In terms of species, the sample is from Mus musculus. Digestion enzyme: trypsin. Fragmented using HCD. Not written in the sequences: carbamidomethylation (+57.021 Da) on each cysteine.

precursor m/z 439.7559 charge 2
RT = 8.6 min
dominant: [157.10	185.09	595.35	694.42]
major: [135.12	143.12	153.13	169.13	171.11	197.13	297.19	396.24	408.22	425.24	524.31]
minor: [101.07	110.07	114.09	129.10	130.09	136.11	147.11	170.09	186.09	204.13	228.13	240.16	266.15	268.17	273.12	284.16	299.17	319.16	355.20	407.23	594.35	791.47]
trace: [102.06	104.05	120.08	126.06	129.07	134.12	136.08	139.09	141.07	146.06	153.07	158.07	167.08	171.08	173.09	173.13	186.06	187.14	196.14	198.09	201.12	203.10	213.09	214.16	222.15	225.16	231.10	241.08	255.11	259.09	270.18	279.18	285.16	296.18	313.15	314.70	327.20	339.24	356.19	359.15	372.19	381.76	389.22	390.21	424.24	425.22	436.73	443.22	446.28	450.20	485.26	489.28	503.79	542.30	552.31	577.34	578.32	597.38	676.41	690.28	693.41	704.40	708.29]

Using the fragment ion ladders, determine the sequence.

Precursor: m/z 439.7559; charge: 2+; neutral mass: 877.497 Da.

y ions in order from the C-terminus, measured from water plus a proton (19.018):
y1 153.13: +134.11 = K(+6.02)
y2 240.16: +87.03 = S
y3 297.19: +57.03 = G
y4 425.24: +128.05 = Q
y5 524.31: +99.07 = V
y6 595.35: +71.04 = A
y7 694.42: +99.07 = V
y8 791.47: +97.05 = P
Delta (MH+ - last y): 87.03 = S

The b ions, taken from the N-terminus, build up from a proton (1.007):
b2 185.09: +184.08 = maybe P + S; order not shown
b3 284.16: +99.07 = V
b4 355.20: +71.04 = A

Calculated mass 877.496 Da; matched peptide SPVAVQGSK[+6.0201].

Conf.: secure
Ions assigned: 595.35: y6, 157.10: a2, 694.42: y7, 185.09: b2, 169.13: internal PV-CO, 297.19: y3, 143.12: internal VA-CO, 524.31: y5, 408.22: y4-NH3, 425.24: y4, 135.12: y1-H2O, 396.24: y8++, 153.13: y1, 197.13: internal PV, 171.11: internal VA, 407.23: y4-H2O, 136.11: y1-NH3, 284.16: b3, 266.15: b3-H2O, 240.16: y2, 355.20: b4, 268.17: internal PVA, 228.13: internal VQ, 101.07: Q immonium, 299.17: internal AVQ, 273.12: internal QGS, 791.47: y8, 186.09: internal QG, 577.34: y6-H2O, 222.15: y2-H2O, 356.19: internal AVQG, 255.11: internal QGS-H2O, 578.32: y6-NH3, 552.31: internal PVAVQG, 676.41: y7-H2O, 167.08: b2-H2O, 270.18: internal VAV, 279.18: y3-H2O, 372.19: internal VQGS, 327.20: a4, 285.16: internal VQG